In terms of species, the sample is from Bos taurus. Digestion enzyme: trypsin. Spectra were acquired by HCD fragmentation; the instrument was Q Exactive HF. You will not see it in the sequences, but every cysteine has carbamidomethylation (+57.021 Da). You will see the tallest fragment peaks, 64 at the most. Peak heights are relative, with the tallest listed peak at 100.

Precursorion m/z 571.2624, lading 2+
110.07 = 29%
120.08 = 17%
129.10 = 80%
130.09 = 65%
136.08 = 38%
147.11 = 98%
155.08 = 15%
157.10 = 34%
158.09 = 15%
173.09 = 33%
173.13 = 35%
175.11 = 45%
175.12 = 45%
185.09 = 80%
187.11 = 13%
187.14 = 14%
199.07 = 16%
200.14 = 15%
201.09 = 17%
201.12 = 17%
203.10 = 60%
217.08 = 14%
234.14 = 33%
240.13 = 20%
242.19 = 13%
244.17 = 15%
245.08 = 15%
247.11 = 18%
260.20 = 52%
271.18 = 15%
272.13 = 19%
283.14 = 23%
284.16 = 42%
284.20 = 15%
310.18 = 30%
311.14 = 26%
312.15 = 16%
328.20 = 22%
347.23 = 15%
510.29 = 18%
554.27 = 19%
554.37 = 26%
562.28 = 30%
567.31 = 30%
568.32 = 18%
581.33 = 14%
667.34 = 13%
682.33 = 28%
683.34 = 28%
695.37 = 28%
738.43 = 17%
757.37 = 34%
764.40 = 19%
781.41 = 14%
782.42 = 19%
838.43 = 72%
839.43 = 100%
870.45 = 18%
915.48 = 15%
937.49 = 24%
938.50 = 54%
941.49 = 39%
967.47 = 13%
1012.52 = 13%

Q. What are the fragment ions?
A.
129.10 → y1-H2O
130.09 → y1-NH3
136.08 → imm(Y)
147.11 → y1
217.08 → a2
234.14 → y2
245.08 → b2
347.23 → y3
510.29 → y4
581.33 → y5
695.37 → y6

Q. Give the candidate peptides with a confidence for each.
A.
1) EDAMNAYISK, probability 0.99

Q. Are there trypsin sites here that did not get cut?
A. No, none.

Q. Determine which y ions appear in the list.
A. y1, y2, y3, y4, y5 and y6.